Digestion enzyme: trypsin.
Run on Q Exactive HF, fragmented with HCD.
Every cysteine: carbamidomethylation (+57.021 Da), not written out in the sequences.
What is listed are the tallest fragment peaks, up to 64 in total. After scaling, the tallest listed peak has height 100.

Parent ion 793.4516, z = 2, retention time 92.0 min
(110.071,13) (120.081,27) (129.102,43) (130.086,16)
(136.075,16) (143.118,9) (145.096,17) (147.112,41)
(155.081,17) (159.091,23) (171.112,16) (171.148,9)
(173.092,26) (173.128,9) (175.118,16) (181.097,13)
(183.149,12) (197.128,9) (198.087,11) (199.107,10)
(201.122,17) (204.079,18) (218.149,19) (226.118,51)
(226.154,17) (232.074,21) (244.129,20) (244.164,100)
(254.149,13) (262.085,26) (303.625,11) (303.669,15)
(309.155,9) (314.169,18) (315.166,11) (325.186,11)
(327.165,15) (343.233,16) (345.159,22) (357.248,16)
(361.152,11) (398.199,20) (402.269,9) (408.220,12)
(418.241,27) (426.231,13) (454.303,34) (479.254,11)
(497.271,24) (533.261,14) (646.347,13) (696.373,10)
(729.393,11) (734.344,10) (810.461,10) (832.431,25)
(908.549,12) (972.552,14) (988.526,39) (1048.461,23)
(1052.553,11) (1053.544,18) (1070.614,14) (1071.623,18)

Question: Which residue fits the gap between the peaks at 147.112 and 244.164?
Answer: The step is 97.052; proline (P) has residue mass 97.053 and matches it.

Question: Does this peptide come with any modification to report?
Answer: Yep: oxidation on M11.

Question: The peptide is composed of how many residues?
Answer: A total of 16 residues.

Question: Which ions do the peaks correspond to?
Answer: y1 +K 147.112, y2 +P 244.164, y3 +V 343.233, y9 972.552, y10 +V 1071.623, b2 +AT 173.092, b3 +A 244.129, b4 +A 315.166, y1-H2O 129.102, y1-NH3 130.086, y2-H2O 226.154, y9-CH4SO 908.549, b2-H2O 155.081, b3-H2O 226.118, b5-H2O 398.199, b6-H2O 497.271, a2 145.096

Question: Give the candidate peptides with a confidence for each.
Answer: ATAATVVLQAM(ox)GLVPK, probability 99%

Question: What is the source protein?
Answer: Isoform A of Protein SON (SON, P18583-2, Homo sapiens), residues 2110 to 2125.